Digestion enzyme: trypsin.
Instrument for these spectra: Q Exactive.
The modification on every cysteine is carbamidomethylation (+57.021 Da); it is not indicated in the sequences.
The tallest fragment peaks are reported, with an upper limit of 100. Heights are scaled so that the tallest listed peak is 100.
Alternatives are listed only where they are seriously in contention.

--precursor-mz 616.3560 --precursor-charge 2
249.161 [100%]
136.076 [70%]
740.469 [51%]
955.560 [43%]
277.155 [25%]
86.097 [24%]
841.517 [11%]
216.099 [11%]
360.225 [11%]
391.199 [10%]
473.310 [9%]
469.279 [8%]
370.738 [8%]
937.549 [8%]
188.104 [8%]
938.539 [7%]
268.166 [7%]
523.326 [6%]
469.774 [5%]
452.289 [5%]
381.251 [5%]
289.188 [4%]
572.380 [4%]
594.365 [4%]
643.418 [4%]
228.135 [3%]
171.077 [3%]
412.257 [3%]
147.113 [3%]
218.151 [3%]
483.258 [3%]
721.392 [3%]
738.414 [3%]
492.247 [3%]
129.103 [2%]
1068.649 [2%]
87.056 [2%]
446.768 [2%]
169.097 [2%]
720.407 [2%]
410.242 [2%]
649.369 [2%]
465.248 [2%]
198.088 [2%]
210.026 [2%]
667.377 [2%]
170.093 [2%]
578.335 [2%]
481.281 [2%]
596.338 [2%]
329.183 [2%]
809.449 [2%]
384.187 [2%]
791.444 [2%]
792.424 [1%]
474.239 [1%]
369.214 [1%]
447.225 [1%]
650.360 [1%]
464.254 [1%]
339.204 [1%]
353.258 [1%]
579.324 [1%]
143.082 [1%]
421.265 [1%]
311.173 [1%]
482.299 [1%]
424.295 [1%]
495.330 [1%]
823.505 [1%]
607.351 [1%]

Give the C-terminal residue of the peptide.
K, lysine.

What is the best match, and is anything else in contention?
{"YINTPAVIAAAK": "confident, 99%"}

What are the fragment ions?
{"86.097": "imm. L/I", "87.056": "imm. N", "129.103": "y1-H2O", "136.076": "imm. Y", "143.082": "internal-AA", "147.113": "y1", "169.097": "internal-PA", "188.104": "internal-NT-CO", "198.088": "internal-NT-H2O", "216.099": "internal-NT", "218.151": "y2", "228.135": "internal-IN", "249.161": "a2", "268.166": "internal-PAV", "277.155": "b2", "289.188": "y3", "311.173": "internal-INT-H2O", "329.183": "internal-INT", "360.225": "y4", "369.214": "internal-TPAV", "370.738": "y8++", "381.251": "internal-PAVI", "384.187": "internal-NTPA", "391.199": "b3", "412.257": "y9-H2O++", "421.265": "y9++", "452.289": "internal-PAVIA", "464.254": "a4", "469.279": "y10-H2O++", "469.774": "y10-NH3++", "473.310": "y5", "474.239": "b4-H2O", "492.247": "b4", "523.326": "internal-PAVIAA", "572.380": "y6", "607.351": "precursor-H2O++", "643.418": "y7", "740.469": "y8", "823.505": "y9-H2O", "841.517": "y9", "937.549": "y10-H2O", "938.539": "y10-NH3", "955.560": "y10", "1068.649": "y11"}

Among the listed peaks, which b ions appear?
b2, b3 and b4.